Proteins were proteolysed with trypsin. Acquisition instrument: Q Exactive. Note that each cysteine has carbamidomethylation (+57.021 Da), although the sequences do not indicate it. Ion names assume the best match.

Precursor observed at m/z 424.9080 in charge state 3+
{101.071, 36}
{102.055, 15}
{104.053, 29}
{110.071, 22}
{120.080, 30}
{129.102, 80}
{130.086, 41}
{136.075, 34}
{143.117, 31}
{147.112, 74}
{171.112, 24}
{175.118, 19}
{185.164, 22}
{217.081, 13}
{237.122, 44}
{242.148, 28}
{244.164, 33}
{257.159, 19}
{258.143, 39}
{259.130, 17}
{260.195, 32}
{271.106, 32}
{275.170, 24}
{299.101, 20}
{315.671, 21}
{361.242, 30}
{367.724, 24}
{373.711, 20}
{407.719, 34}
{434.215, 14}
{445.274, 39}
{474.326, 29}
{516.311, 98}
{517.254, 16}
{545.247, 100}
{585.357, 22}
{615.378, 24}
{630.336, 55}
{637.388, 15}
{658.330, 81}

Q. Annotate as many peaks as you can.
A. 147.112 y1, 275.170 y2, 445.274 y4, 516.311 y5, 615.378 y6, 545.247 b4, 658.330 b5, 129.102 y1-H2O, 130.086 y1-NH3, 257.159 y2-H2O, 258.143 y2-NH3, 517.254 a4, 630.336 a5, 242.148 internal AGL, 101.071 imm Q, 102.055 imm E, 104.053 imm M

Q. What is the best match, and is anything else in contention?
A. MREQLVAGLQK - near certain

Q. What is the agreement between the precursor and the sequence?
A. Since the calculated m/z is 424.9079, the error works out to +0.1 ppm.